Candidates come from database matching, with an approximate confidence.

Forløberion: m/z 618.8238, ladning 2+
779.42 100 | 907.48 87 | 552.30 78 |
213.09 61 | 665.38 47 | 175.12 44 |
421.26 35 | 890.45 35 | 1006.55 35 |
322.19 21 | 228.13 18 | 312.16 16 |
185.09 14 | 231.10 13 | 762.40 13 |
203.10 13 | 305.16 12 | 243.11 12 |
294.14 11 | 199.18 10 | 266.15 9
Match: ETVQNLMVFR - confident
Modified residues: none; Chemical formula: C54H89N15O16S; Theoretical neutral mass: 1235.6332 Da; Precursor error: -0.2 ppm; Explained intensity: 94%; Bonds covered: 8 of 9; Observed mass: 1235.633 Da; Order taken from the database: E1-T2
Peak annotations: 175.12 y(1), 203.10 a(2), 213.09 b(2)-H2O, 228.13 VQ internal, 231.10 b(2), 243.11 QN internal, 305.16 y(2)-NH3, 312.16 b(3)-H2O, 322.19 y(2), 421.26 y(3), 552.30 y(4), 665.38 y(5), 762.40 y(6)-NH3, 779.42 y(6), 890.45 y(7)-NH3, 907.48 y(7), 1006.55 y(8)

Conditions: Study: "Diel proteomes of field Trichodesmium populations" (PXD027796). Experimental condition: organism: Trichodesmium; material: colonies of mixed morphology; setting: open ocean surface, subtropical Atlantic; extract: SDS protein extract, tryptic digest. Digested with trypsin. For these measurements the instrument was Q Exactive HF.